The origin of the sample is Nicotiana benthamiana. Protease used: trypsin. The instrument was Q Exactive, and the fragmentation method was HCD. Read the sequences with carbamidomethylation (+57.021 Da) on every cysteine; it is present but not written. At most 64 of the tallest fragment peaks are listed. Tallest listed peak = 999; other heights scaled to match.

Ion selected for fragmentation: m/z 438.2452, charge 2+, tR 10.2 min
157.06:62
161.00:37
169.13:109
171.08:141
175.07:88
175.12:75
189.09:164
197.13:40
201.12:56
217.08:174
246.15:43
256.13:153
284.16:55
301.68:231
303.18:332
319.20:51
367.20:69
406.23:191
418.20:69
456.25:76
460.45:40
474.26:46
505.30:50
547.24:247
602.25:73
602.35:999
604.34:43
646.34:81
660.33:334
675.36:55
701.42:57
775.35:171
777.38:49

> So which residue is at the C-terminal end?
Lysine [K].

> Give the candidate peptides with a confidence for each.
1. SSVPVSTAK (confidence 99%)

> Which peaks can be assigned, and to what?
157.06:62 b2-H2O
161.00:37 n/a
169.13:109 internal-VP-CO
171.08:141 internal-ST-H2O
175.07:88 b2
175.12:75 n/a
189.09:164 internal-ST
197.13:40 internal-VP
201.12:56 y2-NH3
217.08:174 n/a
246.15:43 n/a
256.13:153 b3-H2O
284.16:55 internal-SVP
301.68:231 y6 2+
303.18:332 n/a
319.20:51 y3
367.20:69 n/a
406.23:191 y4
418.20:69 n/a
456.25:76 internal-PVSTA
460.45:40 n/a
474.26:46 n/a
505.30:50 y5
547.24:247 n/a
602.25:73 n/a
602.35:999 y6
604.34:43 n/a
646.34:81 n/a
660.33:334 n/a
675.36:55 n/a
701.42:57 y7
775.35:171 n/a
777.38:49 n/a